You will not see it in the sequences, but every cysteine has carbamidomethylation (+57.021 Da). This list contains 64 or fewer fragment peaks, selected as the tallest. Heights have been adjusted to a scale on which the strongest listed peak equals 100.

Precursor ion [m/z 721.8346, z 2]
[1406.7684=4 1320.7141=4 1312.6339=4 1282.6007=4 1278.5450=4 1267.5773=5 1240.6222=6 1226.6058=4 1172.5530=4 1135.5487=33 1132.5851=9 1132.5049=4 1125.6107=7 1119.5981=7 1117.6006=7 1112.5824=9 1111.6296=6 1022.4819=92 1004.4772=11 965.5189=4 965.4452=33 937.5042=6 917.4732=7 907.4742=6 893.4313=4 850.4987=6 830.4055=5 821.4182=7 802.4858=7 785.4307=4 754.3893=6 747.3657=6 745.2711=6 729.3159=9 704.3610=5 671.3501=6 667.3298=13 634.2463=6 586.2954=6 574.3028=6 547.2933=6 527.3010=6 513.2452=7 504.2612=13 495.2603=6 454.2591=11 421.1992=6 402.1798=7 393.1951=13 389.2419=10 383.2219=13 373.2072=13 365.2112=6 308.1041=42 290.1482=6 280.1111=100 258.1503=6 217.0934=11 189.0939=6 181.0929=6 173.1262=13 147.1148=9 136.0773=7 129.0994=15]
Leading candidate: CFIGPNSYDLEK (0.99)
Molecular formula: C64H95N15O21S
Theoretical neutral mass: 1441.6548 Da
Explained intensity: 52%
Cleavages seen: 7 of 11
Protein: Metalloproteinase inhibitor 3-like isoform X1 (LOC109098387, A0A9Q9VEQ0)
Protein positions: 159-170
Peak annotations:
[1406.7684=4(?) 1320.7141=4(?) 1312.6339=4(?) 1282.6007=4(?) 1278.5450=4(b(11)-H2O+) 1267.5773=5(?) 1240.6222=6(?) 1226.6058=4(?) 1172.5530=4(?) 1135.5487=33(y(10)+) 1132.5851=9(?) 1132.5049=4(?) 1125.6107=7(?) 1119.5981=7(?) 1117.6006=7(?) 1112.5824=9(?) 1111.6296=6(?) 1022.4819=92(y(9)+) 1004.4772=11(y(9)-H2O+) 965.5189=4(?) 965.4452=33(y(8)+) 937.5042=6(?) 917.4732=7(?) 907.4742=6(?) 893.4313=4(?) 850.4987=6(?) 830.4055=5(?) 821.4182=7(?) 802.4858=7(?) 785.4307=4(?) 754.3893=6(?) 747.3657=6(?) 745.2711=6(?) 729.3159=9(?) 704.3610=5(?) 671.3501=6(?) 667.3298=13(y(5)+) 634.2463=6(?) 586.2954=6(?) 574.3028=6(?) 547.2933=6(?) 527.3010=6(?) 513.2452=7(?) 504.2612=13(y(4)+) 495.2603=6(?) 454.2591=11(?) 421.1992=6(?) 402.1798=7(?) 393.1951=13(a(3)+) 389.2419=10(y(3)+) 383.2219=13(?) 373.2072=13(?) 365.2112=6(?) 308.1041=42(b(2)+) 290.1482=6(?) 280.1111=100(a(2)+) 258.1503=6(?) 217.0934=11(?) 189.0939=6(?) 181.0929=6(?) 173.1262=13(?) 147.1148=9(y(1)+) 136.0773=7(immonium Y) 129.0994=15(?)]

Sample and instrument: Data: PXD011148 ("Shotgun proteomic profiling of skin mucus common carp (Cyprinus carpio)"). Organism: Cyprinus carpio. The sample: material: skin mucus; treatment: Ichthyophthirius multifiliis exposure by cohabitation; time: 1 day post-exposure; group: exposed 1 day. Protease for the digest: trypsin. MS instrument: TripleTOF 5600.